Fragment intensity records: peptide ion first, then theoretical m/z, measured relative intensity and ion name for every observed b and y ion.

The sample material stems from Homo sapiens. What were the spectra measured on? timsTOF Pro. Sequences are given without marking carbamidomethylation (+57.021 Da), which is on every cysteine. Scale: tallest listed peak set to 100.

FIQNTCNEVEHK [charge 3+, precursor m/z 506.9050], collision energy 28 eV
503.261	55	b4
512.283	65	y4
565.748	93	y9++
755.368	100	y6
915.399	54	y7
1016.447	46	y8

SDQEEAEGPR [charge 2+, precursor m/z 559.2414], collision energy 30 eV
272.172	49	y2
329.193	55	y3
458.236	60	y4
460.167	54	b4
529.273	46	y5
658.315	59	y6
660.247	100	b6
787.358	41	y7
915.417	75	y8
1030.444	21	y9

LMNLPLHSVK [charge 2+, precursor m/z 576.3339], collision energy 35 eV
245.132	67	b2
333.213	65	y3
359.175	71	b3
470.272	72	y4
569.312	50	b5
583.356	76	y5
680.409	99	y6
682.396	37	b6
793.493	39	y7
907.536	100	y8
1038.576	53	y9

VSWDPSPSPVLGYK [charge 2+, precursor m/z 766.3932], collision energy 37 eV
480.282	99	y4
488.214	65	b4
579.350	67	y5
585.267	60	b5
672.299	100	b6
676.403	96	y6
763.435	78	y7
860.488	95	y8
947.520	71	y9
1044.572	96	y10
1052.505	54	b10
1159.599	35	y11
1345.679	89	y12
1432.711	46	y13

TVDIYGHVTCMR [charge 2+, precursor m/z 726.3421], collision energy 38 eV
316.150	41	b3
429.234	34	b4
466.190	50	y3
567.238	83	y4
592.298	27	b5
666.306	66	y5
786.378	58	b7
803.365	66	y6
860.387	62	y7
885.446	46	b8
1023.450	100	y8
1136.534	39	y9
1251.561	30	y10

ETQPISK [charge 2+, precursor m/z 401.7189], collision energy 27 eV
234.145	76	y2
347.229	100	y3
444.282	74	y4
572.340	36	y5
673.388	64	y6